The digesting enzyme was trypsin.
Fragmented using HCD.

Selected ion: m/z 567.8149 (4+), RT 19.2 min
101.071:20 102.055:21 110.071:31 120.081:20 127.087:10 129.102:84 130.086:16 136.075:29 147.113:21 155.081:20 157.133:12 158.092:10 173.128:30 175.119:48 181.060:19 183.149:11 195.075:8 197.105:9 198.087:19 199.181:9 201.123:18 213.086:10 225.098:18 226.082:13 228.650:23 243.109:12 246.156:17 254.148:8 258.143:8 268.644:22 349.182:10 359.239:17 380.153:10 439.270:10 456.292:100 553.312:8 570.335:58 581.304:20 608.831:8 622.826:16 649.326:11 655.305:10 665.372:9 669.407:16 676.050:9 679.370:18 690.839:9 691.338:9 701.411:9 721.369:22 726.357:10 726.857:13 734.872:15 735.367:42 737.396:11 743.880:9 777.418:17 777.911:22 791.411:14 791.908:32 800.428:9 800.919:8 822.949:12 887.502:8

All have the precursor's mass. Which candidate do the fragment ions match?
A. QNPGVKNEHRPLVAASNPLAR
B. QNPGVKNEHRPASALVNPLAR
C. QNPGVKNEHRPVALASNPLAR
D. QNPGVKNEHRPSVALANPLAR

B
b and y ions matched to peaks: 10 for A, 13 for B, 10 for C and 10 for D.

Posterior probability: 99%
Peak annotations: 456.292 is y4, 570.335 is y5, 175.119 is y1, 735.367 is b14-17^2, 791.908 is b15-17^2, 110.071 is imm H, 228.650 is y4^2, 721.369 is b7-17, 102.055 is imm E, 155.081 is internal PG, 101.071 is a1, 225.098 is b2-18, 359.239 is y3, 246.156 is y2, 669.407 is y6, 734.872 is b14-18^2, 791.411 is b15-18^2, 226.082 is b2-17, 243.109 is b2, 822.949 is y15^2, 127.087 is internal PG-28, 380.153 is b4-17, 158.092 is y1-17, 439.270 is y4-17, 743.880 is b14^2, 800.428 is b15^2, 676.050 is y19^3, 701.411 is y13^2, 553.312 is y5-17, 254.148 is internal PGV